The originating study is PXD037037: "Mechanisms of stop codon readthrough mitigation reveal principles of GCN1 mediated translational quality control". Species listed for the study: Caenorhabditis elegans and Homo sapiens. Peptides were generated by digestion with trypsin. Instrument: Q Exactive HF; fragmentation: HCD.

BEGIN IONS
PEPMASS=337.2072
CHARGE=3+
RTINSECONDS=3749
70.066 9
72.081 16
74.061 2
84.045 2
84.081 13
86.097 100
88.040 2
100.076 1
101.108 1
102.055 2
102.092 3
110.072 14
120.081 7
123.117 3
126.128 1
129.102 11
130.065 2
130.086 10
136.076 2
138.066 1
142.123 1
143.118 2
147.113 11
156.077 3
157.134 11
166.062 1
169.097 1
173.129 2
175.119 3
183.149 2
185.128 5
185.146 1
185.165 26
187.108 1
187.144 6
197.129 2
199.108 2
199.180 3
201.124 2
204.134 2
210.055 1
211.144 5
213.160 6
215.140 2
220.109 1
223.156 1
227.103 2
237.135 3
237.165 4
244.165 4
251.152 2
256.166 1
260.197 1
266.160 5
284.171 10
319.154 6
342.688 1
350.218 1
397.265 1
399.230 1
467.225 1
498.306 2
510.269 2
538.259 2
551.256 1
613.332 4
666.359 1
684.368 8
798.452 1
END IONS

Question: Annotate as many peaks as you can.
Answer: {"imm. V": 72.081, "y1^2+": 74.061, "imm. K-17": 84.081, "imm. L/I": 86.097, "imm. D": 88.040, "imm. K": 101.108, "imm. H": 110.072, "y1-18": 129.102, "y1-17": 130.086, "y1": 147.113, "int(LA-28)": 157.134, "int(LA)": 185.128, "a2": 185.165, "int(TL-28)": 187.144, "int(TL-18)": 197.129, "b2": 213.160, "int(TL)": 215.140, "int(LH-28)": 223.156, "int(LH)": 251.152, "y2-18": 266.160, "y2": 284.171, "y6^2+": 342.688, "y7^2+": 399.230, "int(DTLH)": 467.225, "y4": 498.306, "y5": 613.332, "y6-18": 666.359, "y6": 684.368}

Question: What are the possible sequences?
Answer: IVLADTLHK (confident, 99%)